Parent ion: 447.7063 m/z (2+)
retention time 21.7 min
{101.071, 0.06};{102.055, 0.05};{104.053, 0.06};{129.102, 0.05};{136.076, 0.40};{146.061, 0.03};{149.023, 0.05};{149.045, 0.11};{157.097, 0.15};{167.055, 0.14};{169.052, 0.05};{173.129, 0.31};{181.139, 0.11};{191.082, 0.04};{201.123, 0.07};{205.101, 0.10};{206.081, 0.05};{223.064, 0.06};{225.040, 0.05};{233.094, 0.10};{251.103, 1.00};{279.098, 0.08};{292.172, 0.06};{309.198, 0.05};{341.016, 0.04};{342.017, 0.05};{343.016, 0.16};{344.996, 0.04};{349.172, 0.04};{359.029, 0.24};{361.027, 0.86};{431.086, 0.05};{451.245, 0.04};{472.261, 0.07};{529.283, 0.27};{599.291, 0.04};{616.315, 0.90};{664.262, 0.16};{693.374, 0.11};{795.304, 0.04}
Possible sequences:
1. DYSGYQR(+6.02) (prob. 99%)
Formula: C32[13C]6H53N11O14
Calculated mass: 893.3975 Da
Bond coverage: 5 of 6
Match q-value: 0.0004
Stretches of unproven order: D1-Y2
Peaks accounted for:
m/z 101.07: Imm-Q
m/z 136.08: Imm-Y
m/z 181.14: y1
m/z 251.10: a2
m/z 279.10: b2
m/z 292.17: y2-NH3
m/z 309.20: y2
m/z 472.26: y3
m/z 529.28: y4
m/z 599.29: y5-NH3
m/z 616.32: y5

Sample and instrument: The sample derives from Homo sapiens. SILAC HAP1 lysates (RIPA, 500 mM NaCl, sonication) pooled 1:1:1, acetone precipitated, trypsin digested; diGly antibody or TiO2 enrichment, SCX fractionation, StageTips; nanoLC C18 55 cm, DDA top15 HCD on Orbitrap. The peptides result from digestion with trypsin. The instrument in this experiment was Q Exactive Plus; ions were fragmented by HCD.